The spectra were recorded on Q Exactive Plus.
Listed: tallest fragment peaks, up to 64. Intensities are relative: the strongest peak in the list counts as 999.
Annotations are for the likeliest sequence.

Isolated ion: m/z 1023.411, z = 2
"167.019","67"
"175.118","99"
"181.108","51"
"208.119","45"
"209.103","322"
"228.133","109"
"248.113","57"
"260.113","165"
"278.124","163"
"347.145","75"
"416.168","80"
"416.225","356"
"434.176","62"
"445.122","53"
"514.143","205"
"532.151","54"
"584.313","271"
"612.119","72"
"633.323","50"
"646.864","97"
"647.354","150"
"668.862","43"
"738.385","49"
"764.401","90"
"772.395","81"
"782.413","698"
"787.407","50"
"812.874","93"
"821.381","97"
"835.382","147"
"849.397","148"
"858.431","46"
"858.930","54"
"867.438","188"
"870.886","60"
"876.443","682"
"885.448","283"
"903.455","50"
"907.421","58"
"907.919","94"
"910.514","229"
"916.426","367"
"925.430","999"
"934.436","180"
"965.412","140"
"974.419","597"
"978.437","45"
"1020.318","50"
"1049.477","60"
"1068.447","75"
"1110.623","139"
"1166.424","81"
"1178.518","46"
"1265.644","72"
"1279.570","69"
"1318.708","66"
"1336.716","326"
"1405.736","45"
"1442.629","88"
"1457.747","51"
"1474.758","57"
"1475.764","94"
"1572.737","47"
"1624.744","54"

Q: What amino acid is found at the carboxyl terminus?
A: Arginine, i.e. R.

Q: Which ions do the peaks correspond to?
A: 175.118 y1, 181.108 a2, 209.103 b2, 278.124 b3-H3PO4, 416.225 y4, 445.122 b4-H3PO4, 584.313 y6, 612.119 b5-H3PO4, 668.862 y13²⁺, 764.401 y8-H2O, 782.413 y8, 910.514 y9, 974.419 parent-H3PO4²⁺, 1110.623 y11, 1166.424 b10-H3PO4, 1318.708 y13-H2O, 1336.716 y13, 1405.736 y14-H3PO4, 1572.737 y15-H3PO4

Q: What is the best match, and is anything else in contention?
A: {"HAS(ph)S(ph)S(ph)PESLKPTPAPGSR": 0.99}

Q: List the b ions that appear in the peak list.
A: b2.

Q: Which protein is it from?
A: Serine/arginine repetitive matrix protein 2 (Srrm2, Q8BTI8), residues 431 to 448.

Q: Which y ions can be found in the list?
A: y1, y4, y6, y8, y9, y11 and y13.